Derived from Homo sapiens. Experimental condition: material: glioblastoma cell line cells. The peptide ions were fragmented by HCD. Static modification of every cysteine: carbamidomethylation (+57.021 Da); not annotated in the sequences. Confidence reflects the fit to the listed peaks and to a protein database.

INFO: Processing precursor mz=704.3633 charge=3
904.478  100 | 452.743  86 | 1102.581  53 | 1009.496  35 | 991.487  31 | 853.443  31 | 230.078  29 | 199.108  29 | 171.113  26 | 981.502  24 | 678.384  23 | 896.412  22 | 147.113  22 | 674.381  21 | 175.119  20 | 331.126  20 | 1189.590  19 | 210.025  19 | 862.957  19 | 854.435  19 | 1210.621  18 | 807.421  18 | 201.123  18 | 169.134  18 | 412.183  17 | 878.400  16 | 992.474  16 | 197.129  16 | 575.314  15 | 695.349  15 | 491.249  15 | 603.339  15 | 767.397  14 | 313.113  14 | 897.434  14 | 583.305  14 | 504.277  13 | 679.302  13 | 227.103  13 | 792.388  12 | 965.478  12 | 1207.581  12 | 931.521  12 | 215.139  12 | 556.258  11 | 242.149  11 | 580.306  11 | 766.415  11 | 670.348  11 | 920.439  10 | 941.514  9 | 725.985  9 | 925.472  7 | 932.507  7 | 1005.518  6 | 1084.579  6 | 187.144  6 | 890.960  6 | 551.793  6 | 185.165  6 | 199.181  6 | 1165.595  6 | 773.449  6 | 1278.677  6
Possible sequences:
#1 DNTVIDHTLPTPEAAEFLK (near certain, 99%)
Elemental formula: C94H147N23O32
Precursor mass error: +4.6 ppm
Matched intensity: 60%
Backbone bonds with an ion: 9 of 18
Protein's organism: Homo sapiens
Neutral mass: 2110.068 Da
Residues the ladder does not order: D1-N2, V4-T8, A14-L18
Fragment matches: 147.11 (y1), 171.11 (int. PT-CO), 187.14 (int. TL-CO), 197.13 (int. TL-H2O), 199.11 (int. PT), 201.12 (int. TV), 215.14 (int. TL), 227.10 (int. PE), 230.08 (b2), 313.11 (b3-H2O), 331.13 (b3), 412.18 (b4-H2O), 452.74 (y8^2), 551.79 (y10^2), 678.38 (y6), 807.42 (y7), 878.40 (b8-H2O), 896.41 (b8), 904.48 (y8), 932.51 (y17-H2O^2), 981.50 (a9), 991.49 (b9-H2O), 992.47 (b9-NH3), 1005.52 (y9), 1009.50 (b9), 1084.58 (y10-H2O), 1102.58 (y10), 1189.59 (b11-H2O)